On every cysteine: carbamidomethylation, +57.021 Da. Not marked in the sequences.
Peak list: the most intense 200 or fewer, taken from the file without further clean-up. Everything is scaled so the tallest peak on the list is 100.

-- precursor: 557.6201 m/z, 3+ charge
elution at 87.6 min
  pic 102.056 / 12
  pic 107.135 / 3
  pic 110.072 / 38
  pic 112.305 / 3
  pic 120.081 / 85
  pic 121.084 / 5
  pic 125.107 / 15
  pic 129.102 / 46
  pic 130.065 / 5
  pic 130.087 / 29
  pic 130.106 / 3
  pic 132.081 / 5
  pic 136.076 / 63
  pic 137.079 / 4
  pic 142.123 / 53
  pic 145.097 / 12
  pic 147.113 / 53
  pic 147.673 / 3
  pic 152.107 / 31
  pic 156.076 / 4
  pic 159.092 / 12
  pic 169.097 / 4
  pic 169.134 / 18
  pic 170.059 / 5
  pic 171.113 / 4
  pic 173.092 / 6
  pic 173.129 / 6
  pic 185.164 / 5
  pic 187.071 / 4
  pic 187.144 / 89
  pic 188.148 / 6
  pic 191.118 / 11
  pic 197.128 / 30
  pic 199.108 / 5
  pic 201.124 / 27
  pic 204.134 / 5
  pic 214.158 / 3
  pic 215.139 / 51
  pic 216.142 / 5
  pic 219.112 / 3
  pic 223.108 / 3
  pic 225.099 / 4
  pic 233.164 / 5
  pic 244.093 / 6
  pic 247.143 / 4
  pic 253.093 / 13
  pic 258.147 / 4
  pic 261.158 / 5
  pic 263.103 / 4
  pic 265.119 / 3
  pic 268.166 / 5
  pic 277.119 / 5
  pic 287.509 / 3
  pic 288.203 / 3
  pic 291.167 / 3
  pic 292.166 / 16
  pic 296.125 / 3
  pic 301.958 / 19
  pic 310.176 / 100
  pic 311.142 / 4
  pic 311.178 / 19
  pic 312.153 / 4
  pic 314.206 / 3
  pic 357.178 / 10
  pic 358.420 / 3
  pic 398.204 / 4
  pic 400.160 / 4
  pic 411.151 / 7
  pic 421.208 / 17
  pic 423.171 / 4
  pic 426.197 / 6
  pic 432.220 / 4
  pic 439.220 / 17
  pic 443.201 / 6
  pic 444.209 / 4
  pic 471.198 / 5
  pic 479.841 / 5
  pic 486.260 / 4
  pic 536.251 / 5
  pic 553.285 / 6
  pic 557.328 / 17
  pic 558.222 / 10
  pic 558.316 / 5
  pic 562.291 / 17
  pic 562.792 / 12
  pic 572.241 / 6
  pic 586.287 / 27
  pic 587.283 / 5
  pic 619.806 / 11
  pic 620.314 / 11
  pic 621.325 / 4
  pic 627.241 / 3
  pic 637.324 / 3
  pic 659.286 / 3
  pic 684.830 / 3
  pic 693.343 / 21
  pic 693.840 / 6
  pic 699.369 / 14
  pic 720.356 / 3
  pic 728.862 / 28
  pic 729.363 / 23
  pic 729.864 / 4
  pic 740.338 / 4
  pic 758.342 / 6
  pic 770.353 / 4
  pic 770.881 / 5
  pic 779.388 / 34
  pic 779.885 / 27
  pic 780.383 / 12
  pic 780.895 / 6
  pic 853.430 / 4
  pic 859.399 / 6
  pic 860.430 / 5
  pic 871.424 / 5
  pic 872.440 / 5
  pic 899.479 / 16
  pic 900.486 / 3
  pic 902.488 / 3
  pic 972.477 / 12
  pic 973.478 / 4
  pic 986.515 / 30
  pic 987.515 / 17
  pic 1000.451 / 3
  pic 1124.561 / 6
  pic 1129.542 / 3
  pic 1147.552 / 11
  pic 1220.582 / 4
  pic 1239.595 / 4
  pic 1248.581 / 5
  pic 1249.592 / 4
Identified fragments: y1 at 147.113 | y2 at 310.176 | y3 at 439.220 | y4 at 586.287 | y5 at 699.369 | y7 at 899.479 | y8 at 986.515 | y9^2+ at 562.291 | y10^2+ at 619.806 | y11^2+ at 693.343 | y12^2+ at 728.862 | y13^2+ at 779.388 | b2 at 215.139 | b8 at 859.399 | b9 at 972.477 | y1-18 at 129.102 | y1-17 at 130.087 | y2-18 at 292.166 | y3-18 at 421.208 | y9-18^2+ at 553.285 | y10-18 at 1220.582 | y11-17^2+ at 684.830 | y12-17^2+ at 720.356 | y13-17^2+ at 770.881 | b2-18 at 197.128 | b3-18 at 268.166 | a2 at 187.144 | internal-TA-28 at 145.097 | internal-TA at 173.092 | internal-SL-28 at 173.129 | internal-AF-28 at 191.118 | internal-SL at 201.124 | internal-AF at 219.112 | internal-HS at 225.099 | internal-LF-28 at 233.164 | internal-DH at 253.093 | internal-LF at 261.158 | internal-FD at 263.103 | internal-FE at 277.119 | internal-SLL at 314.206 | internal-FDH at 400.160 | internal-AFDH at 471.198 | imm E at 102.056 | imm H at 110.072 | imm F at 120.081 | imm Y at 136.076 | imm F isotope at 121.084 | y1-18 isotope at 130.106 | imm Y isotope at 137.079 | a2 isotope at 188.148 | b2 isotope at 216.142 | y2 isotope at 311.178 | y9^2+ isotope at 562.792 | y11^2+ isotope at 693.840 | y12^2+ isotope at 729.363 | y12^2+ 2nd isotope at 729.864 | y13^2+ isotope at 779.885 | y13^2+ 2nd isotope at 780.383 | y7 isotope at 900.486 | b9 isotope at 973.478 | y8 isotope at 987.515
Match: LTAFDHSSLLFEYK
Confidence: almost certain
Molecular formula: C79H115N17O23
Share of listed intensity explained: 72%
Backbone bonds with an ion: 13 of 13
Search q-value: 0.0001

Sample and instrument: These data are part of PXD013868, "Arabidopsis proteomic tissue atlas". Material from Arabidopsis thaliana was analysed. Sample conditions: strain: Columbia-0; genotype: wild type. Digested with trypsin. Recorded with HCD fragmentation (instrument: Q Exactive HF).